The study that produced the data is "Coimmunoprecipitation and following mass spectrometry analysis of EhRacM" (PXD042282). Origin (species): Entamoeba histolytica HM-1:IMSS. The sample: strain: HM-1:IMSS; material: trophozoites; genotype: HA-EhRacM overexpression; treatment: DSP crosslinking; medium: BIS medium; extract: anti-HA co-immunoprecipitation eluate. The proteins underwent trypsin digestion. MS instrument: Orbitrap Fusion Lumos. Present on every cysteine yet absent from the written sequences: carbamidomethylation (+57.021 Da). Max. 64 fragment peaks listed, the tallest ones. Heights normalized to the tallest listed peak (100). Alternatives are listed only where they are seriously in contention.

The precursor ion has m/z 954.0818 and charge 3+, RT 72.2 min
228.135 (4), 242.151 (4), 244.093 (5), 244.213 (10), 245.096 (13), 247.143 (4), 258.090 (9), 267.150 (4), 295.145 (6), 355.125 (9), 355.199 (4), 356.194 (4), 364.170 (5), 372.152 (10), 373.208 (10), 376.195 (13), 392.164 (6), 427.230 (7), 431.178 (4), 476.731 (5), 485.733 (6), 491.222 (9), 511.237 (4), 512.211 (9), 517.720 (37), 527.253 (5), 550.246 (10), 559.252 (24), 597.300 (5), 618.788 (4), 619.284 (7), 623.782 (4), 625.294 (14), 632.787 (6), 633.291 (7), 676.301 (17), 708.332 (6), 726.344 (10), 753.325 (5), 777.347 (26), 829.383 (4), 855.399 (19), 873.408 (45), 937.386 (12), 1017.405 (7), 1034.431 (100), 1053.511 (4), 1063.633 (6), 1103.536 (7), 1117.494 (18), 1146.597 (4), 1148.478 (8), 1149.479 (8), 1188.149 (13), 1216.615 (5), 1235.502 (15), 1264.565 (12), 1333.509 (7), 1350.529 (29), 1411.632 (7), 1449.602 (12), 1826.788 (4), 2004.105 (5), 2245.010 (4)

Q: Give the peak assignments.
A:
244.093 internal QD
245.096 internal PM(ox)
247.143 internal FV
258.090 internal PC
267.150 internal FF-CO
295.145 internal FF
376.195 y3+
392.164 internal FPM(ox)
476.731 b9-H2O++
485.733 b9++
491.222 y4+
512.211 b5+
517.720 y9++
550.246 b10-H2O++
559.252 b10++
597.300 a6+
619.284 y5+
623.782 b11-H2O++
625.294 b6+
632.787 b11++
633.291 b11++ iso1
676.301 y6+
708.332 b7-H2O+
726.344 b7+
753.325 internal PM(ox)FFVD
777.347 y7+
855.399 b8-H2O+
873.408 b8+
937.386 y8+
1017.405 y9-NH3+
1034.431 y9+
1117.494 b10+
1148.478 y10+
1149.479 y10+ iso1
1235.502 y11+
1264.565 b11+
1333.509 y12-NH3+
1350.529 y12+
1411.632 b12+
1449.602 y13+
1826.788 b16+

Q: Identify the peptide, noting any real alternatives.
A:
* TGSEHITFPM(ox)FFVDSNPCTGQDNSR (confident)

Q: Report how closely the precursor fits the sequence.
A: Calculated m/z: 954.0816; error: +0.3 ppm.

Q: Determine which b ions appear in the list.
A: b5, b6, b7, b8, b9, b10, b11, b12 and b16.

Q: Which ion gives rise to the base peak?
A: The ion observed at m/z 1034.431 is y9+. It represents the last 9 residues (PCTGQDNSR), charge 1+.

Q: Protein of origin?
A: AIG1 family protein, putative (EHI_180390, C4M288), residues 166 to 190.